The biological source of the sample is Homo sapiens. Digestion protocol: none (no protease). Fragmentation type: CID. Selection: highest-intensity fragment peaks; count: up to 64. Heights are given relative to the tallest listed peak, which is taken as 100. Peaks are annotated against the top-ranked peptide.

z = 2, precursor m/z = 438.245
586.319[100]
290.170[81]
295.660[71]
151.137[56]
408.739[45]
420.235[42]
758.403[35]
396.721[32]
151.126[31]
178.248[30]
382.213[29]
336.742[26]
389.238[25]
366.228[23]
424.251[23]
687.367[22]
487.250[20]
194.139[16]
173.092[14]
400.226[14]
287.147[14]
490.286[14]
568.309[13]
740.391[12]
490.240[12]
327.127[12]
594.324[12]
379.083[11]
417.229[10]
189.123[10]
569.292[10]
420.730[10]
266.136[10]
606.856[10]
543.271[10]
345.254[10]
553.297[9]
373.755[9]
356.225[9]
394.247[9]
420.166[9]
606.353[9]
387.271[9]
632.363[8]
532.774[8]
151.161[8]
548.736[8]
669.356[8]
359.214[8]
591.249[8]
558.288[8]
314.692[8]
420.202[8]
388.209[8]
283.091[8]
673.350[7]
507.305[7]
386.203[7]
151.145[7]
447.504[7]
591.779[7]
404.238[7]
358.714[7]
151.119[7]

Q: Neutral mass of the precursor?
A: That works out to 874.475 Da: (m/z − 1.00728) × 2.

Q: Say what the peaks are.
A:
189.123 y2
290.170 y3
386.203 b4
389.238 y4
487.250 b5
490.286 y5
568.309 b6-H2O
569.292 b6-NH3
586.319 b6
669.356 b7-H2O
687.367 b7
740.391 b8-H2O
758.403 b8

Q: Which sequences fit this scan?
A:
1) GLTNTVTAV, 99%

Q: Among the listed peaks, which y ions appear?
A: y2, y3, y4 and y5.